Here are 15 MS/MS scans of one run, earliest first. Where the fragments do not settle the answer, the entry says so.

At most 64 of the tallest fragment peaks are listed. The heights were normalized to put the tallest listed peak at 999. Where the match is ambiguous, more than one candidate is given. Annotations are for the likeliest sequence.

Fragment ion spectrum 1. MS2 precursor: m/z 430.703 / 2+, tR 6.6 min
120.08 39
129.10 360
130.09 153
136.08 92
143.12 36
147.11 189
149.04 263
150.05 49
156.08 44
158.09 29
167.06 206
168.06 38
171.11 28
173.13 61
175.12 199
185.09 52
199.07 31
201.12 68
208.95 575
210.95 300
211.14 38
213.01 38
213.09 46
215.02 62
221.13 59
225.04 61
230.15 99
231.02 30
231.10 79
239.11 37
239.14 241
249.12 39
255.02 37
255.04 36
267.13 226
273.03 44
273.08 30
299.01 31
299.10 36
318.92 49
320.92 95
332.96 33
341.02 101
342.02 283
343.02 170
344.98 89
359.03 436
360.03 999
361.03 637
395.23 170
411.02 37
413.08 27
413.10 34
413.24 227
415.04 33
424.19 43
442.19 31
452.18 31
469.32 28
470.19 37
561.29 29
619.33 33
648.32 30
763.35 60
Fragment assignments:
y1 +K 147.11
y5 561.29
y6 +S 648.32
y7 +D 763.35
b2 +PD 213.09
y1-H2O 129.10
y1-NH3 130.09
a2 185.09
Suggested sequence: PDSPETSK
Confidence: uncertain, 60%

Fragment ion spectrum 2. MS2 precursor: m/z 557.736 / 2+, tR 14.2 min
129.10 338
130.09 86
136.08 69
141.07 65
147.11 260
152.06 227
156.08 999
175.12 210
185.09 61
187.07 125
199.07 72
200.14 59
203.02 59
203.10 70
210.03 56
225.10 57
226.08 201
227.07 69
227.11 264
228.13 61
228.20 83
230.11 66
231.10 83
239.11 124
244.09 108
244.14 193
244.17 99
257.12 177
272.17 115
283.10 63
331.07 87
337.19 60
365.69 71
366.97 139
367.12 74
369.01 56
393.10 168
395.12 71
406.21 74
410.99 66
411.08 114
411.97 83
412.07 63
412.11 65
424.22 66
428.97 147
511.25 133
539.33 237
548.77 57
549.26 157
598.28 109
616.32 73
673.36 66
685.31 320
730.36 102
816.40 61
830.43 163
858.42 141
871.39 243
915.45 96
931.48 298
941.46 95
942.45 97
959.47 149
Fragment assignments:
y1 +K 147.11
y2 +W[Trp->Kynurenin] 337.19
y3 +S 424.22
y4 +S 511.25
y5 +S 598.28
y6 +S 685.31
y8 +GE 871.39
b2 +EN 244.09
y1-H2O 129.10
y1-NH3 130.09
y3-H2O 406.21
b2-H2O 226.08
b2-NH3 227.07
b3-H2O 283.10
Suggested sequence: ENGESSSSW[Trp->Kynurenin]K
Confidence: probable, 90%
Molecular formula: C44H67N13O21; Theoretical neutral mass: 1113.4574 Da; Intensity explained: 25%; Protein: Calcium/calmodulin-dependent protein kinase type 1D (CAMK1D, Q8IU85)

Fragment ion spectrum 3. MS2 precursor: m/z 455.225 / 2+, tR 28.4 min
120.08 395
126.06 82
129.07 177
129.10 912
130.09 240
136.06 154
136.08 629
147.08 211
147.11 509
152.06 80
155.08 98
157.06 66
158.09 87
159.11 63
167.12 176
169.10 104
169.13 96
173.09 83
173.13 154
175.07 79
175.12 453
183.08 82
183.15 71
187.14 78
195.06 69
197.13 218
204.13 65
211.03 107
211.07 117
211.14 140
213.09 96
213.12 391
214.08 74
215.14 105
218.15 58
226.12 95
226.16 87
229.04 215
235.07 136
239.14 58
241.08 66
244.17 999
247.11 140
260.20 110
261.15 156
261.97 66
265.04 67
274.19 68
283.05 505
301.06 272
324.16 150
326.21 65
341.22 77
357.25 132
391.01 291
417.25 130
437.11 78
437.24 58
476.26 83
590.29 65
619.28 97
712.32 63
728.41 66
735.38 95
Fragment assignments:
y1 +K 147.11
y2 +N 261.15
y4 +GV 417.25
y7 +GAW[Trp->Kynurenin] 735.38
b2 +SS 175.07
y1-H2O 129.10
y1-NH3 130.09
y5-NH3 590.29
b2-H2O 157.06
b3-H2O 214.08
a2 147.08
Suggested sequence: SSGAW[Trp->Kynurenin]GVNK
Confidence: uncertain, 40%

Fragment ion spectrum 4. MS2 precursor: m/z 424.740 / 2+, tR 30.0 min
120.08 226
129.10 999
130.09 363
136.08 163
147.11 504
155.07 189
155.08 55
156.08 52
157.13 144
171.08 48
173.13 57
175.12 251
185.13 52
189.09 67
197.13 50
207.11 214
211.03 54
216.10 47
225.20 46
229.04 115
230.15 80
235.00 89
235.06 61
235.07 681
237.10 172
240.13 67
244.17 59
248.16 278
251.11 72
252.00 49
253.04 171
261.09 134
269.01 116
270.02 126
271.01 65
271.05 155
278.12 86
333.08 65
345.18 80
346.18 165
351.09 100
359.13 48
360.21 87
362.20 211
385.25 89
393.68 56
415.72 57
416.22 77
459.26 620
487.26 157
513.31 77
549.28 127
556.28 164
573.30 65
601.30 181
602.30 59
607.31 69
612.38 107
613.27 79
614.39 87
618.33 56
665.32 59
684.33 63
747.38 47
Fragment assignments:
y1 +R 175.12
y3 +PI 385.25
y4 +Q 513.31
y5 +V 612.38
b2 +[Acetyl]-GH 237.10
Suggested sequence: [Acetyl]-GHVQPIR
Confidence: outside chance, 30%

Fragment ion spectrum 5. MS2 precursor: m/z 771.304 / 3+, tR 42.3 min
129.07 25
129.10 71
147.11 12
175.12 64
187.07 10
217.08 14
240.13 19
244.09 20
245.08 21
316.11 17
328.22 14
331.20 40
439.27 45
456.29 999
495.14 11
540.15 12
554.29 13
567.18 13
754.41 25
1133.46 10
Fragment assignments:
y1 +K 147.11
y3 +PS 331.20
y10 1133.46
b2 +GA 129.07
b3 +D 244.09
y1-H2O 129.10
Suggested sequence: GADEDDEKEW[Trp->Kynurenin]GDDEEEQPSK
Confidence: outside chance, 35%

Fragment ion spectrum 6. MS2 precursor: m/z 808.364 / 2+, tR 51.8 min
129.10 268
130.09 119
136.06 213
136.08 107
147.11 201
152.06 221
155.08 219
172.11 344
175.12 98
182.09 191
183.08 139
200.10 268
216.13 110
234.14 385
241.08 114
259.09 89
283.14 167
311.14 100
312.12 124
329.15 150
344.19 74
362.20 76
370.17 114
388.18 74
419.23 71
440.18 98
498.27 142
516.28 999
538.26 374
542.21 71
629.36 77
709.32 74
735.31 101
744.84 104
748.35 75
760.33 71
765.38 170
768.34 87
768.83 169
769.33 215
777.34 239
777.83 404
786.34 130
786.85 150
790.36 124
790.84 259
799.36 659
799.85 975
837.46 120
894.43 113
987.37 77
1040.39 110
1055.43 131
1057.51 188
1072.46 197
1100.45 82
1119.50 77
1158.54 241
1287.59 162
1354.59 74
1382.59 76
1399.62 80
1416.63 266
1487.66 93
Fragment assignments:
y1 +K 147.11
y2 +S 234.14
y3 +Q 362.20
y4 +G 419.23
y5 +P 516.28
y6 +I 629.36
y8 +E[Cation:Na]N 894.43
y10 +TY 1158.54
y11 +E 1287.59
y12 +E 1416.63
y13 +A 1487.66
b2 +QA 200.10
b3 +E 329.15
b8 987.37
b9 +I 1100.45
b12 +PGQ 1382.59
y1-H2O 129.10
y1-NH3 130.09
y2-H2O 216.13
y3-H2O 344.19
y5-H2O 498.27
b2-H2O 182.09
b2-NH3 183.08
b3-H2O 311.14
b3-NH3 312.12
b4-H2O 440.18
b5-NH3 542.21
a2 172.11
a9 1072.46
a12 1354.59
prec-H2O(2+) 799.36
prec-NH3(2+) 799.85
int(PG) 155.08
int(EE-H2O) 241.08
int(EE) 259.09
int(PGQ) 283.14
int(PGQS) 370.17
Imm-Y 136.08
Suggested sequence: QAEETYENIPGQSK with a sodium ion in place of a proton (+21.982 Da) (unlocalised)
Confidence: probable, 90%
Protein: Importin-5 (IPO5, O00410)

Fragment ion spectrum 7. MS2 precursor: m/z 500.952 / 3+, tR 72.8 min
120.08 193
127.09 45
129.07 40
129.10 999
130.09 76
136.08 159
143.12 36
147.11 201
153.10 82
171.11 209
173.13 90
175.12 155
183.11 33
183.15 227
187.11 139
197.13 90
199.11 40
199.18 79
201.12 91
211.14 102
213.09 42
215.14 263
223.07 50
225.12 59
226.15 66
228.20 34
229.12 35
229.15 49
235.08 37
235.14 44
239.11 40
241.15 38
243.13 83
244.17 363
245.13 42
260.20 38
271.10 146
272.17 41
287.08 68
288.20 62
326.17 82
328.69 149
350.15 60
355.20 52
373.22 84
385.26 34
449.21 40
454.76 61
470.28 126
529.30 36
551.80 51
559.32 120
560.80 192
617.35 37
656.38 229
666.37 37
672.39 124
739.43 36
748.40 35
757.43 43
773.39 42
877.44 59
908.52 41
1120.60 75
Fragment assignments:
y1 +K 147.11
y2 +P 244.17
y3(2+) +E 187.11
y6 +SIV 672.39
y8 +HV 908.52
y8(2+) 454.76
y10 +PD 1120.60
y10(2+) 560.80
y11(2+) +L 617.35
b1 +[Acetyl]-K 171.11
y1-H2O 129.10
y1-NH3 130.09
y2-H2O 226.15
y3-H2O 355.20
y10-H2O(2+) 551.80
a1 143.12
int(LPD) 326.17
int(PDH) 350.15
int(PDHV) 449.21
Suggested sequence: [Acetyl]-KPLPDHVSIVEPK
Confidence: probable, 85%
Molecular formula: C69H113N17O20; Theoretical neutral mass: 1499.8348 Da; Intensity explained: 44%; Protein: Small ribosomal subunit protein uS3 (RPS3, P23396)

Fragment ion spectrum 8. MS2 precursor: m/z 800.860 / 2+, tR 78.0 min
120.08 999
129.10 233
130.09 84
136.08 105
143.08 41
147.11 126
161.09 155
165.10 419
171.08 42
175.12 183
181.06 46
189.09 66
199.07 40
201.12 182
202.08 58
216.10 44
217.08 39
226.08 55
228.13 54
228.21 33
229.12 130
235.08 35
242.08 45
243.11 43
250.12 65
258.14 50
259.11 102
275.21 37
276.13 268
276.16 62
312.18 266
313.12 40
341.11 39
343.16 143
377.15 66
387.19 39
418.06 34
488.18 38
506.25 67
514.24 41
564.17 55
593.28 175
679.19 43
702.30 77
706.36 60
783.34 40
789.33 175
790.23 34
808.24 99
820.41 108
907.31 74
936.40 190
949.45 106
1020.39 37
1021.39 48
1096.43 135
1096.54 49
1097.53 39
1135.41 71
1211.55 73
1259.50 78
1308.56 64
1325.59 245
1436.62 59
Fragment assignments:
y1 +K 147.11
y2 +E 276.16
y4 +TE 506.25
y5 +S 593.28
y6 +L 706.36
y7 +N 820.41
y8 +E 949.45
y10 +DF 1211.55
b2 +FQ 276.13
y1-H2O 129.10
y1-NH3 130.09
y2-H2O 258.14
y3-H2O 387.19
b2-NH3 259.11
b4-NH3 488.18
int(ST-CO) 161.09
int(ST-H2O) 171.08
int(ST) 189.09
int(LS) 201.12
int(NL) 228.13
int(QN) 243.11
int(NDF) 377.15
Imm-F 120.08
Suggested sequence: FQNDFENLSTEEK
Confidence: secure, 99%
Molecular formula: C69H101N17O27; Theoretical neutral mass: 1599.7053 Da; Intensity explained: 47%; Protein: Choline kinase alpha (CHKA, P35790)

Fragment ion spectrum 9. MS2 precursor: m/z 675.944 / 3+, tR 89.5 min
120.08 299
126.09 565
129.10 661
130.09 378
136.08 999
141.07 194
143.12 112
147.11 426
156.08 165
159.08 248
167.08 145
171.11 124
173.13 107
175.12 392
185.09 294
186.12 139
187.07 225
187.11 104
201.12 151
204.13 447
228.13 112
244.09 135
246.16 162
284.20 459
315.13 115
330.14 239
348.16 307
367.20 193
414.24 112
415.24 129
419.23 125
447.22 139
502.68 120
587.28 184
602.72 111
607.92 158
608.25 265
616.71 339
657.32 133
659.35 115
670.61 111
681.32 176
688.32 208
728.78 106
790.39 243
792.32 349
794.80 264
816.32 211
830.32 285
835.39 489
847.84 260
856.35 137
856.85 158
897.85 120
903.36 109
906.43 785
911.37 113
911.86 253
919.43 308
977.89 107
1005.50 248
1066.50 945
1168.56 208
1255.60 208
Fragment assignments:
y1 +K 147.11
y2 +G 204.13
y3 +Y 367.20
y7 681.32
y14(2+) 792.32
y15(2+) +Q 856.35
y17(2+) +DQ 977.89
b2 +AD 187.07
b3 +Q 315.13
y1-H2O 129.10
y1-NH3 130.09
y2-H2O 186.12
y2-NH3 187.11
y15-NH3(2+) 847.84
y16-H2O(2+) 911.37
y16-NH3(2+) 911.86
a2 159.08
int(GEG) 244.09
Imm-Y 136.08
y15(2+) iso1 856.85
Suggested sequence: ADQQYEC[Carbamidomethyl]VAEIGEGAYGK with a calcium ion in place of two protons (+37.947 Da) (unlocalised)
Confidence: uncertain, 40%

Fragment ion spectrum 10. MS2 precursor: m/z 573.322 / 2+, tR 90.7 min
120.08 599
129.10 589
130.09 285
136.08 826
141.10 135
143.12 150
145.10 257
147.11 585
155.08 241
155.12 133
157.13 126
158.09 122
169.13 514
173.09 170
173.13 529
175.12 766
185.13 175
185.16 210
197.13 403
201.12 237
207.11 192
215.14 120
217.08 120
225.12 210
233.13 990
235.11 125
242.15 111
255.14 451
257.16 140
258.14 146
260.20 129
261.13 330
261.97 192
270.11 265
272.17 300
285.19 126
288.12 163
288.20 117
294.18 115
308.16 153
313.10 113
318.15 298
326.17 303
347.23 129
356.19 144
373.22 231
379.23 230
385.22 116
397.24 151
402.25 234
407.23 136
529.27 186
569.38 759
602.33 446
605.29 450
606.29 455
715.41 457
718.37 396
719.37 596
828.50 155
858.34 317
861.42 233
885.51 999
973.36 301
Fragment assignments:
y1 +R 175.12
y4 +AGV 402.25
y6 +AE 602.33
y7 +L 715.41
y8 +L 828.50
y9 +G 885.51
b2 +M[Oxidation]I 261.13
b3 +G 318.15
y1-NH3 158.09
y2-NH3 257.16
y4-NH3 385.22
b2-CH4SO 197.13
a2 233.13
Suggested sequence: M[Oxidation]IGLLAEAGVR
Confidence: secure, 99%
Molecular formula: C49H88N14O15S; Theoretical neutral mass: 1144.6274 Da; Intensity explained: 28%; Protein: D-3-phosphoglycerate dehydrogenase (PHGDH, O43175)

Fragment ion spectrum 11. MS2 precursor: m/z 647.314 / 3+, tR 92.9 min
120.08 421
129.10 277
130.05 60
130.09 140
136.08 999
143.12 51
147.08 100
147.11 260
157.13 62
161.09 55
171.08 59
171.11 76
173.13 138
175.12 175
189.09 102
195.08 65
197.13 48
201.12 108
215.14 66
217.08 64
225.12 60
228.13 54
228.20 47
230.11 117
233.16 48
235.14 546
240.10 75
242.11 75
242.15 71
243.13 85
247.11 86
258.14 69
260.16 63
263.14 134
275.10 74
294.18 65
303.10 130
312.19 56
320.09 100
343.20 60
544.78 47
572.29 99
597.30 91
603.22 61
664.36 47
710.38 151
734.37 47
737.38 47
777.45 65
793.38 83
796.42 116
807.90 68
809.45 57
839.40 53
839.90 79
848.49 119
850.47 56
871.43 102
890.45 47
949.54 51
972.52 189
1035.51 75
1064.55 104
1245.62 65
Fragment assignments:
y1 +K 147.11
y7 734.37
y8 +H 871.43
y11 +AW[Trp->Kynurenin]L 1245.62
y15(2+) 839.40
b2 +YV 263.14
y1-H2O 129.10
y1-NH3 130.09
y2-H2O 258.14
a2 235.14
int(GDM[Oxidation]) 320.09
Imm-Y 136.08
y15(2+) iso1 839.90
Suggested sequence: YVGDM[Oxidation]LAW[Trp->Kynurenin]LHQATASEK
Confidence: uncertain, 40%

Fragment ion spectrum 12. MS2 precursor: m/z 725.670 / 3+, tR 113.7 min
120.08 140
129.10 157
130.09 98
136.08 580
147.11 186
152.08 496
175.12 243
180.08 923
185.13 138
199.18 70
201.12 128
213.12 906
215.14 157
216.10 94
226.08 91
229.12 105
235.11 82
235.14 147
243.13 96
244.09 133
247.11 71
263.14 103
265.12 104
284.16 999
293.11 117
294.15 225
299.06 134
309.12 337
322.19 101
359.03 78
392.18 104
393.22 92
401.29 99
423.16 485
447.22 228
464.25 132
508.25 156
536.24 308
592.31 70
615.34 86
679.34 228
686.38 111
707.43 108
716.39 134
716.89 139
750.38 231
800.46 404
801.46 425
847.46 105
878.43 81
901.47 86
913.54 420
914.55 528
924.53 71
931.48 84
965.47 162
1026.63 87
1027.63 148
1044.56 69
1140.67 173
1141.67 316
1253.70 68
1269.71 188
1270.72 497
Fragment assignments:
y1 +K 147.11
y2 +M[Oxidation] 294.15
y3 +V 393.22
y4 +A 464.25
y5 +Q 592.31
y6 +S 679.34
y7 +A 750.38
y8 +Q 878.43
y9 +S 965.47
b2 +[Acetyl]-GL 213.12
b3 +A 284.16
b4 +Y 447.22
y1-H2O 129.10
y1-NH3 130.09
y6-CH4SO 615.34
y7-CH4SO 686.38
y9-CH4SO 901.47
a2 185.13
int(YVE) 392.18
Imm-Y 136.08
Suggested sequence: [Acetyl]-GLAYVEYENESQASQAVM[Oxidation]K
Confidence: probable, 85%
Molecular formula: C93H143N23O35S; Theoretical neutral mass: 2173.9838 Da; Intensity explained: 35%; Protein: Spliceosome associated factor 3, U4/U6 recycling protein (SART3, Q15020)

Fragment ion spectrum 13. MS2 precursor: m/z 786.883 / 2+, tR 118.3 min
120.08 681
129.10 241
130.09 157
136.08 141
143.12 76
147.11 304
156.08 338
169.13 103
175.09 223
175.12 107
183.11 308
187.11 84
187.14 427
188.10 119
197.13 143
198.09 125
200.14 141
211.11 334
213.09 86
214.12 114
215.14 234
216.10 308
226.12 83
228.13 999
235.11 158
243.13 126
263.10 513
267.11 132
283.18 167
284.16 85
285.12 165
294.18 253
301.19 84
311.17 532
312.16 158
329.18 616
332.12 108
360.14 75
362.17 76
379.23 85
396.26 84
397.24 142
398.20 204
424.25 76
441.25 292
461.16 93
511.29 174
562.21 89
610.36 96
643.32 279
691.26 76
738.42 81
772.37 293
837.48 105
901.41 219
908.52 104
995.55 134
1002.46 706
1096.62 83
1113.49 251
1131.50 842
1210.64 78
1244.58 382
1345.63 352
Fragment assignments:
y1 +K 147.11
y2 +F 294.18
y3 +F 441.25
y4 +W[Oxidation] 643.32
y5 +E 772.37
y6 +E 901.41
y7 +T 1002.46
y8 +E 1131.50
y9 +L 1244.58
y10 +T 1345.63
b2 +LN 228.13
b3 +T 329.18
y1-H2O 129.10
y1-NH3 130.09
y8-H2O 1113.49
b2-NH3 211.11
b3-H2O 311.17
b3-NH3 312.16
b4-H2O 424.25
a2 200.14
a3 301.19
int(TL-CO) 187.14
int(NT-CO) 188.10
int(TL-H2O) 197.13
int(NT-H2O) 198.09
int(TL) 215.14
int(NT) 216.10
int(LE) 243.13
int(EW[Oxidation]) 332.12
int(ETE) 360.14
int(EEW[Oxidation]) 461.16
int(TEEW[Oxidation]) 562.21
Imm-F 120.08
Suggested sequence: LNTLETEEW[Oxidation]FFK
Confidence: probable, 90%
Molecular formula: C74H105N15O23; Theoretical neutral mass: 1571.7508 Da; Intensity explained: 70%; Protein: Tyrosine-protein kinase Lyn (LYN, P07948)

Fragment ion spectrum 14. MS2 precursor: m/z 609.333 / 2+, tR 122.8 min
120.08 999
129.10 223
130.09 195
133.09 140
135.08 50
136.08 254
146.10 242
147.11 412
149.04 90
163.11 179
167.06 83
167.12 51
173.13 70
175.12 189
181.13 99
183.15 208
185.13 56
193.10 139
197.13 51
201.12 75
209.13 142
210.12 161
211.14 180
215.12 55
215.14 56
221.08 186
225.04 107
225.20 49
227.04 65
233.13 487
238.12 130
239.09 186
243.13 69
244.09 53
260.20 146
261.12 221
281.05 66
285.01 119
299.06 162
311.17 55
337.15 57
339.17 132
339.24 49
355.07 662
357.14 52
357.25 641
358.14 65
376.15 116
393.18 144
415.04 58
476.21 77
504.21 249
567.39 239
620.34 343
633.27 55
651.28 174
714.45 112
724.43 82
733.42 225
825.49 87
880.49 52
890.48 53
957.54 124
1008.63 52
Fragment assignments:
y1 +K 147.11
y2 +L 260.20
y3 +P 357.25
y5 +PL 567.39
y6 +F 714.45
y8 +DQ 957.54
b2 +[Delta:H(2)C(2)]-FS 261.12
b3 +D 376.15
b4 +Q 504.21
b5 +F 651.28
y1-H2O 129.10
y1-NH3 130.09
y3-H2O 339.24
y7-NH3 825.49
b3-H2O 358.14
b5-H2O 633.27
a1 146.10
a2 233.13
a4 476.21
int(PL-CO) 183.15
int(PL) 211.14
int(DQ) 244.09
Imm-F 120.08
Suggested sequence: [Delta:H(2)C(2)]-FSDQFPLPLK
Confidence: probable, 85%
Theoretical neutral mass: 1216.6492 Da; Intensity explained: 51%; Protein: Transportin-1 (TNPO1, Q92973)

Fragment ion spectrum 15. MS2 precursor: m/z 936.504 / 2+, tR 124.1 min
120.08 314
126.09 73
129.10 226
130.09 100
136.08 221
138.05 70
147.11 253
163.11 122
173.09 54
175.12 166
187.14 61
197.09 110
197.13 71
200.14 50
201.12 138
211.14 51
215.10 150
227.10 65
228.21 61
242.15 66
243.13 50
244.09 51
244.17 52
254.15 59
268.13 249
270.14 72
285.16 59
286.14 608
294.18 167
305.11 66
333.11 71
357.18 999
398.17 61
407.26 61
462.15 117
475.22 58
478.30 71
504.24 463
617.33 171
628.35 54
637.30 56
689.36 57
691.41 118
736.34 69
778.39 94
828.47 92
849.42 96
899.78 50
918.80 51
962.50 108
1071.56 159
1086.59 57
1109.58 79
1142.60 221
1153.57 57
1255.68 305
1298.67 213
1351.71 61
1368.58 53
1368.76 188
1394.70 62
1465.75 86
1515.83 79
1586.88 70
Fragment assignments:
y1 +K 147.11
y2 +F 294.18
y3 +L 407.26
y4 +A 478.30
y6 +NV 691.41
y7 +H 828.47
y9 +NE 1071.56
y10 +A 1142.60
y11 +L 1255.68
y11(2+) 628.35
y12 +I 1368.76
y13 +F 1515.83
y14 +A 1586.88
b2 +[Acetyl]-AT 215.10
b3 +A 286.14
b4 +A 357.18
b5 +F 504.24
b6 +I 617.33
b13 1394.70
b14 +A 1465.75
y1-H2O 129.10
y1-NH3 130.09
b2-H2O 197.09
b3-H2O 268.13
int(TA) 173.09
int(NE) 244.09
int(NVA) 285.16
Imm-F 120.08
Suggested sequence: [Acetyl]-ATAAFILANEHNVALFK
Confidence: probable, 90%
Molecular formula: C87H134N22O24; Theoretical neutral mass: 1870.9941 Da; Intensity explained: 65%; Protein: Importin-5 (IPO5, O00410)

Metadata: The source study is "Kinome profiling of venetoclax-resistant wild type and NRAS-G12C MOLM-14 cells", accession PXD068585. Source species: Homo sapiens. Recorded for this sample: strain: MOLM-14; material: cells; genotype: NRAS G12C; extract: multiplexed kinase inhibitor bead enrichment. Digested with trypsin. The measurements used Q Exactive HF as the mass spectrometer and HCD for fragmentation.